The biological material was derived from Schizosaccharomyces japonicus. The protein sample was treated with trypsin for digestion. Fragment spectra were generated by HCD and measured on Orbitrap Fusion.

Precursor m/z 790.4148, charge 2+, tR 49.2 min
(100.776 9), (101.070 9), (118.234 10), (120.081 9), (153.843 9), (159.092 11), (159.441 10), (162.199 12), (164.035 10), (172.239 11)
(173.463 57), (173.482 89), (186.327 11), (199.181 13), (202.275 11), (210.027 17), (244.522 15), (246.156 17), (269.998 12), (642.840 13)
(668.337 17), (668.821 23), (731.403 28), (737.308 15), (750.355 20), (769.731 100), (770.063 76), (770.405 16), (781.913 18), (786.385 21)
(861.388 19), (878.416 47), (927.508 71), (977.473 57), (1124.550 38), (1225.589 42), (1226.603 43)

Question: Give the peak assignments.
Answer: 246.156 = y(2), 750.355 = y(6), 878.416 = y(7), 977.473 = y(8), 1124.550 = y(9), 1225.589 = y(10), 861.388 = y(7)-NH3, 668.337 = y(11)-H2O++, 668.821 = y(11)-NH3++, 927.508 = b(8)-NH3, 199.181 = a(2), 781.913 = prec-NH3++, 101.070 = Imm-Q, 120.081 = Imm-F, 1226.603 = y(10) M+1

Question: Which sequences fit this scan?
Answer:
#1 LLQTFVQNFQDAR	very high

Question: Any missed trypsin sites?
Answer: Zero.